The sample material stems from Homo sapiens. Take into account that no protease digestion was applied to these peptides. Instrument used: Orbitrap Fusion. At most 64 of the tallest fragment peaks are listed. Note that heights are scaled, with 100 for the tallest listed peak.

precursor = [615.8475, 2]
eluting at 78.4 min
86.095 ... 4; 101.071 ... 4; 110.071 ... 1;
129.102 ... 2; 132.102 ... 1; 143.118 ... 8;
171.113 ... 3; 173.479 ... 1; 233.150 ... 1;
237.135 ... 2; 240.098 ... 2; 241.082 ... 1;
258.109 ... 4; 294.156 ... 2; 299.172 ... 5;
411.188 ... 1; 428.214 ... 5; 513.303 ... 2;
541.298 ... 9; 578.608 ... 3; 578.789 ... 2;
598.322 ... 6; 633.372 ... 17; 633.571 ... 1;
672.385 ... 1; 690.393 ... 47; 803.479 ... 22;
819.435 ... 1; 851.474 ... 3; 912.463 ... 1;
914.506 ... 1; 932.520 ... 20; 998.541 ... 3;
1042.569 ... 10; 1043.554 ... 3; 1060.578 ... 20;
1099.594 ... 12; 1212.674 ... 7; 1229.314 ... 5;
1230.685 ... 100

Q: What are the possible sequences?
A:
1. GIQELGPRFTL (firm)

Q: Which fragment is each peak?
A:
precursor 1230.685
y6 690.393
y7 803.479
y9 1060.578
y8 932.520
y5 633.372
b10 1099.594
y9-H2O 1042.569
b5 541.298
a2 143.118
b6 598.322
b4 428.214
b3 299.172
imm(Q) 101.071
imm(L/I) 86.095
QE internal 258.109
b9 998.541
b2 171.113
y9-NH3 1043.554
b8 851.474
a5 513.303
QE-H2O internal 240.098
y2 233.150
y8-H2O 914.506
b4-NH3 411.188
y1 132.102
y6-H2O 672.385